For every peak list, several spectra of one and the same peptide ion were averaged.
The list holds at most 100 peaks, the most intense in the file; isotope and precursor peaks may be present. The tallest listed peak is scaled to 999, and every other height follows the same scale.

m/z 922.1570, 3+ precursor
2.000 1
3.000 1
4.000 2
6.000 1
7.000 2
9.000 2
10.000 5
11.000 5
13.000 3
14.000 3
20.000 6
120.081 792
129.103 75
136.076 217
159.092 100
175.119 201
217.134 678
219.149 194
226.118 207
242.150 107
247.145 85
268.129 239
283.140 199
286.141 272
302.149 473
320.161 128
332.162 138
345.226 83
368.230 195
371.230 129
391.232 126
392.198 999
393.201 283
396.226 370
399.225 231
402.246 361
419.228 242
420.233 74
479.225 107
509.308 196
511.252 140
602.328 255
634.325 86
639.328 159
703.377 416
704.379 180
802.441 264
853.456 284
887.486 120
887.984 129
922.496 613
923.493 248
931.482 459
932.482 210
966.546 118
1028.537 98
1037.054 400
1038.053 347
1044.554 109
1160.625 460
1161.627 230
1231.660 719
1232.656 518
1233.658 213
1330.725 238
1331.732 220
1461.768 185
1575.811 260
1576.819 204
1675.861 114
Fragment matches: 175.119 [y1]; 345.226 [y3]; 639.328 [y5]; 853.456 [y7]; 966.546 [y8]; 1160.625 [y10]; 1231.660 [y11]; 1330.725 [y12]; 1461.768 [y13]; 1675.861 [y15]; 1028.537 [y19-H2O^2]; 268.129 [internal PST-H2O]; 286.141 [internal PST]; 302.149 [internal MVA]; 332.162 [internal SPF]; 392.198 [internal PFF]; 399.225 [internal PSTI]; 479.225 [internal SPFF]; 120.081 [immonium F]; 136.076 [immonium Y]; 393.201 [internal PFF M+1]; 1161.627 [y10 M+1]; 1232.656 [y11 M+1]; 1233.658 [y11 M+2]; 1331.732 [y12 M+1]
First choice: ISPFFVPSTIVN(deam)MVAGHLTIMYGLR
Confidence in the match: 0.90
Modifications: deamidation on N12; Chemical formula: C129H202N30O33S2; Calculated monoisotopic mass: 2763.4492 Da; Cleavages seen: 10 of 24; Taxon: Escherichia coli; Order taken from the database: I1-I10, V11-N12, G16-H17, T19-I20, M21-Y22, G23-L24

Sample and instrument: The specimen is from Escherichia coli. Dissociation method: HCD.